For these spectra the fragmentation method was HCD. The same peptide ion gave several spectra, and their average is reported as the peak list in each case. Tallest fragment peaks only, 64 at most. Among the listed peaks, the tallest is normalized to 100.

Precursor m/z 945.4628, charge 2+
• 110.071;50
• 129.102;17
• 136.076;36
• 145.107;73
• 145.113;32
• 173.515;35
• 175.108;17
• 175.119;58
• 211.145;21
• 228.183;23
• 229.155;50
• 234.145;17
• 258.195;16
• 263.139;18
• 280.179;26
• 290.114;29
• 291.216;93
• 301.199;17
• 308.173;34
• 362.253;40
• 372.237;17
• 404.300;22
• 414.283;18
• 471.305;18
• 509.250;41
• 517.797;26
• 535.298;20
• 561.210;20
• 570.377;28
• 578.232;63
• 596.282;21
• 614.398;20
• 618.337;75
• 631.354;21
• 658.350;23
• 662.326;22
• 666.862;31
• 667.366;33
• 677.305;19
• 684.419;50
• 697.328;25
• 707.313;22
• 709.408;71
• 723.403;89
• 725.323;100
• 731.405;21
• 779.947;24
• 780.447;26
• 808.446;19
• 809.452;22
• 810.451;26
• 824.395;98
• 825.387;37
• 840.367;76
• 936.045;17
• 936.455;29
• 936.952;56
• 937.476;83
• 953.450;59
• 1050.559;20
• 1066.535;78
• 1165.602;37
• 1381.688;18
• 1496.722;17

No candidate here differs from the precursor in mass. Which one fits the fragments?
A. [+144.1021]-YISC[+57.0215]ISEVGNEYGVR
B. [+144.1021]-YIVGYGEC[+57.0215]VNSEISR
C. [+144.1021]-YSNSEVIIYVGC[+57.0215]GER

Answer: C
Series b and y, matched ions: 2 for A, 2 for B and 15 for C.

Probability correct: 0.99
Fragment matches: 725.32: b5+; 824.40: b6+; 937.48: b7+; 1066.54: y9+; 840.37: y7+; 145.11: intact tag; 578.23: y5+; 953.45: y8+; 175.12: y1+; 936.95: p-NH3++; 509.25: b3+; 1165.60: y10+; 825.39: b6+ iso1; 136.08: Imm-Y; 308.17: b1+; 936.46: p-H2O++; 280.18: a1+; 697.33: a5+; 707.31: b5-H2O+; 596.28: b4+; 1050.56: b8+; 561.21: y5-NH3+; 677.31: y6+; 263.14: internal YV; 1381.69: y12+